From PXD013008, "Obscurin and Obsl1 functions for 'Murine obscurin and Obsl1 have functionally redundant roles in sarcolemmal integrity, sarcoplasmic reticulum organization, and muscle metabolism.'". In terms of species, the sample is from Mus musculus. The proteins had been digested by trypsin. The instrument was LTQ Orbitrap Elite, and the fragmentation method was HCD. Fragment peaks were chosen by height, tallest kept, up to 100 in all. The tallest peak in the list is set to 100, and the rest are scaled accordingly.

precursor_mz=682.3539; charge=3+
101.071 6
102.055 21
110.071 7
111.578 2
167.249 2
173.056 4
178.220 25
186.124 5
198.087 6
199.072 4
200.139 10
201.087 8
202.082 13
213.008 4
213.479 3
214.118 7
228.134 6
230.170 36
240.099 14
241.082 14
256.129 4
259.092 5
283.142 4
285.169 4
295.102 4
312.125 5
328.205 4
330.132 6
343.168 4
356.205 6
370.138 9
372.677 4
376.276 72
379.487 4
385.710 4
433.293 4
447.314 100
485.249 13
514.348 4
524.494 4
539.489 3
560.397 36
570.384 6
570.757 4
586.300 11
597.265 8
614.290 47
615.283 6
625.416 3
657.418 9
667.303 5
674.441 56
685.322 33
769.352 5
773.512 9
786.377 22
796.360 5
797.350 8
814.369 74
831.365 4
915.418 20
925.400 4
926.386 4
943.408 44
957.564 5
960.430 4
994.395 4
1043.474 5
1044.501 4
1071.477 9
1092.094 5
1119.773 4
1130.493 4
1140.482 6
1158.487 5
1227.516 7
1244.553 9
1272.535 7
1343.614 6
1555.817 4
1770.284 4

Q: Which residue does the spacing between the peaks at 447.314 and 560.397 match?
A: The spacing of 113.083 matches leucine or isoleucine (L/I), whose residue mass is 113.084.

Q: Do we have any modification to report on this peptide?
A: Yes (a TMT 6/10/11-plex tag on K16).

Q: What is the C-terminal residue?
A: Residue: lysine (K).

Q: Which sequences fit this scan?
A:
1. RQAEEAEEQSNVNLAK(+229.16) (prob. 0.99)

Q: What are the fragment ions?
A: 376.276 y1; 447.314 y2; 560.397 y3; 674.441 y4; 773.512 y5; 285.169 b2; 356.205 b3; 485.249 b4; 614.290 b5; 685.322 b6; 343.168 b6^2; 814.369 b7; 943.408 b8; 1071.477 b9; 1158.487 b10; 1272.535 b11; 657.418 y4-17; 957.564 y7-17; 597.265 b5-17; 667.303 b6-18; 796.360 b7-18; 797.350 b7-17; 925.400 b8-18; 926.386 b8-17; 1140.482 b10-18; 570.757 b10-18^2; 328.205 a3; 586.300 a5; 786.377 a7; 915.418 a8; 1043.474 a9; 1244.553 a11; 186.124 int(NV-28); 200.139 int(NL-28); 201.087 int(AE); 202.082 int(SN); 214.118 int(NV); 228.134 int(NL); 241.082 int(EE-18); 259.092 int(EE); 330.132 int(AEE); 101.071 imm Q; 102.055 imm E; 230.170 intact tag